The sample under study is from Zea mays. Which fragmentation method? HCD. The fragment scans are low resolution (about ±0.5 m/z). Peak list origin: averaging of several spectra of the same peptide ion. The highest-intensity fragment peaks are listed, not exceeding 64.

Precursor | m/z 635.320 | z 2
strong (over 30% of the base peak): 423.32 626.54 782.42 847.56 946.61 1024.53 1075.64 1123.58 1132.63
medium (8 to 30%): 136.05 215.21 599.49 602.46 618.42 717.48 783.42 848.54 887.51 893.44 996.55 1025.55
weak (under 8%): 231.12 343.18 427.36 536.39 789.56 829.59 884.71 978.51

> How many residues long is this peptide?
It has 11 residues.

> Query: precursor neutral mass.
Neutral mass = 2 × (m/z − 1.00728) = 1268.625 Da.

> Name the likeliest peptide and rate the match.
1. HGEVTEEELVK (0.99)

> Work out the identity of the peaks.
423.32: b4; 599.49: y5-18; 626.54: parent-18^2; 782.42: b7; 783.42: b7+i; 829.59: y7-18; 847.56: y7; 848.54: y7+i; 893.44: b8-18; 946.61: y8; 996.55: a9; 1024.53: b9; 1025.55: b9+i; 1075.64: y9; 1123.58: b10; 1132.63: y10

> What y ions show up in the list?
y7, y8, y9 and y10.

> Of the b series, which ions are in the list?
b4, b7, b9 and b10.

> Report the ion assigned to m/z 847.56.
The ion observed at m/z 847.56 is y7. It represents the last 7 residues (TEEELVK), charge 1+.